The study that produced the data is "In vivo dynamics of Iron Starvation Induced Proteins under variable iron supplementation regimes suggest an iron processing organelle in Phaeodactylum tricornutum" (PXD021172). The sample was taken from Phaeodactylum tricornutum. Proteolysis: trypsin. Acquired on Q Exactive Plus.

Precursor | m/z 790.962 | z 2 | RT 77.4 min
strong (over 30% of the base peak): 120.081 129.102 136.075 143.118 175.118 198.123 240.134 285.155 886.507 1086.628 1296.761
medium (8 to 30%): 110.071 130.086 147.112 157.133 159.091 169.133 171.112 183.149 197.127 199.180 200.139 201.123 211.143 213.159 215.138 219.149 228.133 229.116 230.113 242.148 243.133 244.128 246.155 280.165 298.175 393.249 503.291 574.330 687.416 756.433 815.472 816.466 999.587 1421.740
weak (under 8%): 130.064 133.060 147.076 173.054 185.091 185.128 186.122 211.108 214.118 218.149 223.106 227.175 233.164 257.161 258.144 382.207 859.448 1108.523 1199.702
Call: (cam)-LNPLSLAQIASAVAR
Reliability: strong, 90%
Runners-up: none
Chemical formula: C69H121N21O21
Monoisotopic mass: 1579.9046 Da
Backbone bonds with an ion: 12 of 14
Species: Phaeodactylum tricornutum
Residues whose order the peaks leave open: S11-V13
Ions assigned: 143.118 (a1); 157.133 (int(LA-CO)); 171.112 (b1); 175.118 (y1); 183.149 (int(PL-CO)); 185.128 (int(LA)); 201.123 (int(LS)); 211.143 (int(PL)); 230.113 (int(ASA)); 240.134 (int(SAV-H2O)); 242.148 (int(QI)); 246.155 (y2); 257.161 (a2); 258.144 (int(SAV)); 280.165 (int(PLS-H2O)); 285.155 (b2); 298.175 (int(PLS)); 382.207 (b3); 503.291 (y5); 574.330 (y6); 687.416 (y7); 815.472 (y8); 886.507 (y9); 999.587 (y10); 1086.628 (y11); 1199.702 (y12); 1296.761 (y13)